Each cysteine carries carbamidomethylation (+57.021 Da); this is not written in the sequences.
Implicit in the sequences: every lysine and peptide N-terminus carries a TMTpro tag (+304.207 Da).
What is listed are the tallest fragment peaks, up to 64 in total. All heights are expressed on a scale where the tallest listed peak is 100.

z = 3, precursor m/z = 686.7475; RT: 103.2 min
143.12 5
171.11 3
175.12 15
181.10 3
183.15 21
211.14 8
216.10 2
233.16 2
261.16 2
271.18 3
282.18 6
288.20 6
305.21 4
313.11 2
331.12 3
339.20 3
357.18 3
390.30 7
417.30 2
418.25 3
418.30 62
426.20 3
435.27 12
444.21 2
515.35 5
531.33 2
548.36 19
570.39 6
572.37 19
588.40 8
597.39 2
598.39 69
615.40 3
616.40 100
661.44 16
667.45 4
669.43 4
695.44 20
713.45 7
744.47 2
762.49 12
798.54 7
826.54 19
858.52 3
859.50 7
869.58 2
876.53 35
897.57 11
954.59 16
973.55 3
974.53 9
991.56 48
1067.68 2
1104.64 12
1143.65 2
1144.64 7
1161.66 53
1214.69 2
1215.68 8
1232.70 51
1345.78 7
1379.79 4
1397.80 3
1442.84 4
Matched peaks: 175.12 (y1); 288.20 (y2); 435.27 (y3); 548.36 (y4); 661.44 (y5); 762.49 (y6); 876.53 (y7); 991.56 (y8); 1104.64 (y9); 1161.66 (y10); 1232.70 (y11); 1345.78 (y12); 1442.84 (y13); 418.30 (b1); 515.35 (b2); 616.40 (b3); 713.45 (b4); 826.54 (b5); 897.57 (b6); 954.59 (b7); 1067.68 (b8); 1397.80 (b11); 271.18 (y2-NH3); 418.25 (y3-NH3); 531.33 (y4-NH3); 744.47 (y6-H2O); 858.52 (y7-H2O); 859.50 (y7-NH3); 973.55 (y8-H2O); 974.53 (y8-NH3); 1143.65 (y10-H2O); 1144.64 (y10-NH3); 1214.69 (y11-H2O); 1215.68 (y11-NH3); 598.39 (b3-H2O); 695.44 (b4-H2O); 1379.79 (b11-H2O); 390.30 (a1); 588.40 (a3); 798.54 (a5); 869.58 (a6); 143.12 (GL-CO internal); 171.11 (GL internal); 183.15 (PI-CO internal); 211.14 (PI internal); 216.10 (NT internal); 233.16 (LF-CO internal); 261.16 (LF internal); 282.18 (PIA internal); 313.11 (DNT-H2O internal); 331.12 (DNT internal); 339.20 (PIAG internal); 357.18 (AGLD internal); 444.21 (LDNT internal); 305.21 (whole tag)
Proposed peptide: LPTPIAGLDNTILFLR [99%]
Modifications: only the fixed ones
Source protein: LIM and calponin homology domains 1 (Limch1, A0A8I5XVC5)
Position in protein: 72-87

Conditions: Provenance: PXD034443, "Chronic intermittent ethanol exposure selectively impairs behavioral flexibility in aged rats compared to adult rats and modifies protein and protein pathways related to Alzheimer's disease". Species: Rattus norvegicus. Experimental condition: material: hippocampus; time: aged (70 weeks old at start); tmt mix: ethanol gavage and water gavage rats; fraction: 20. Peptides were generated by digestion with trypsin. MS instrument: Q Exactive HF.